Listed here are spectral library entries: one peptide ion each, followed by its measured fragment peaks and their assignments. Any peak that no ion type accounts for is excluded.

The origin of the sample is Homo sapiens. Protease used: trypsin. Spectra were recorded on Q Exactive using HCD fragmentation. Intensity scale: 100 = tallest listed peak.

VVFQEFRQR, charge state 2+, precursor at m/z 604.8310
[
120.08:39 imm. F
171.15:100 a(2)
175.12:63 y(1)
199.14:70 b(2)
276.13:27 internal FQ
303.18:12 y(2)
303.68:19 y(4)++
405.18:10 internal FQE
432.23:10 y(6)++
442.25:10 y(3)-NH3
497.25:24 y(7)-NH3++
505.76:62 y(7)++
555.30:32 y(8)++
589.32:19 y(4)-NH3
596.32:31 prec-NH3++
718.36:43 y(5)-NH3
846.42:40 y(6)-NH3
863.45:5 y(6)
906.49:17 b(7)
993.49:78 y(7)-NH3
1006.55:11 a(8)
1010.51:17 y(7)
1034.54:14 b(8)
1092.56:13 y(8)-NH3
]
Match confidence: very high

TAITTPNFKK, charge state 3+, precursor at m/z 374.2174
[
120.08:27 imm. F
129.10:30 y(1)-H2O
130.09:19 y(1)-NH3
145.10:100 a(2)
147.11:16 y(1)
173.09:47 b(2)
275.21:8 y(2)
286.18:6 b(3)
317.19:21 y(5)++
358.71:11 y(6)-H2O++
359.17:14 internal PNF
367.71:7 y(6)++
387.22:9 b(4)
418.24:6 y(7)++
422.28:10 y(3)
487.26:13 internal PNFK
536.32:13 y(4)
633.37:78 y(5)
734.42:27 y(6)
835.47:39 y(7)
]
Match confidence: very high

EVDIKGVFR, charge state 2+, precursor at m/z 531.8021
[
120.08:17 imm. F
158.09:5 y(1)-NH3
175.12:34 y(1)
201.12:90 a(2)
211.11:22 b(2)-H2O
229.12:14 b(2)
242.19:3 internal IK
295.18:7 y(5)-NH3++
303.69:17 y(5)++
322.19:8 y(2)
326.13:43 b(3)-H2O
344.15:28 b(3)
360.23:29 y(6)++
417.75:25 y(7)++
421.26:5 y(3)
467.28:10 y(8)++
478.28:100 y(4)
522.80:55 prec-H2O++
589.35:3 y(5)-NH3
606.37:85 y(5)
719.46:28 y(6)
817.46:2 y(7)-NH3
834.48:60 y(7)
]
Match confidence: very high

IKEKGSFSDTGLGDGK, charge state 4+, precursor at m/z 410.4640
[
120.08:24 imm. F
127.05:5 internal GS-H2O
129.10:100 y(1)-H2O
130.09:13 y(1)-NH3
131.08:12 internal TG-CO
141.07:4 internal TG-H2O
143.12:14 internal GL-CO
145.06:5 internal GS
147.11:20 y(1)
159.08:10 internal TG
171.11:7 internal GL
173.06:5 internal GD
186.12:15 y(2)-H2O
187.11:5 y(2)-NH3
188.60:5 y(4)++
204.13:84 y(2)
242.19:6 b(2)
245.14:7 y(5)++
301.15:6 y(3)-H2O
319.16:15 y(3)
358.17:11 y(4)-H2O
376.18:98 y(4)
439.24:5 b(8)++
489.27:19 y(5)
496.76:17 b(9)++
538.28:7 b(10)-H2O++
546.29:19 y(6)
566.79:5 b(11)-H2O++
567.29:7 b(11)-H2O++ M+1
575.79:9 b(11)++
]
Match confidence: very high